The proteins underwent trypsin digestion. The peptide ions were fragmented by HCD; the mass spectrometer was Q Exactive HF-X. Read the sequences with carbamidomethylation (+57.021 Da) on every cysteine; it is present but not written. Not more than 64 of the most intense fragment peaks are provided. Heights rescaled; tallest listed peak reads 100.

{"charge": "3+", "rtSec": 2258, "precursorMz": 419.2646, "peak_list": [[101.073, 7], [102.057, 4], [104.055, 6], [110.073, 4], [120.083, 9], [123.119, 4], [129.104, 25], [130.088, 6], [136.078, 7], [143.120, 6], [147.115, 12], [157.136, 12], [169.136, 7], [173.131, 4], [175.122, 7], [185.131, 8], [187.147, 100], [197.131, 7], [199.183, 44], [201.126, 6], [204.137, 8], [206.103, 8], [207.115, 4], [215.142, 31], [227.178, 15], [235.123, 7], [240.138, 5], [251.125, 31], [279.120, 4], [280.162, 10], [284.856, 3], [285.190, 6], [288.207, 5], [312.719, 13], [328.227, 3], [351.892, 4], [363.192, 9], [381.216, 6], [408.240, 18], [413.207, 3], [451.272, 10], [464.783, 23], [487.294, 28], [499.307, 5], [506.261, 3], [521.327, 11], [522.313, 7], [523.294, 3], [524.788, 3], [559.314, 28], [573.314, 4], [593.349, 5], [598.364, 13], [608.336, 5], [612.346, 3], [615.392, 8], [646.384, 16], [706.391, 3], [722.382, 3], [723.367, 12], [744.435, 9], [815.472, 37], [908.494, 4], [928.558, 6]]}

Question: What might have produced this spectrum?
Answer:
1. TLIIAEKPSVGK | 99%

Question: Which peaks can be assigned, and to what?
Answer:
  102.06 imm. E
  129.10 y1-H2O
  130.09 y1-NH3
  147.12 y1
  157.14 IA-CO internal
  185.13 IA internal
  187.15 a2
  197.13 b2-H2O
  199.18 LI-CO internal
  204.14 y2
  215.14 b2
  227.18 LI internal
  328.23 b3
  408.24 y8^2
  464.78 y9^2
  487.29 y5
  521.33 y10^2
  598.36 y6-NH3
  615.39 y6
  744.44 y7
  815.47 y8
  928.56 y9

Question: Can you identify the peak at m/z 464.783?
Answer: At m/z 464.783 the ion is y9^2, which denotes the last 9 residues (IAEKPSVGK), charge 2+.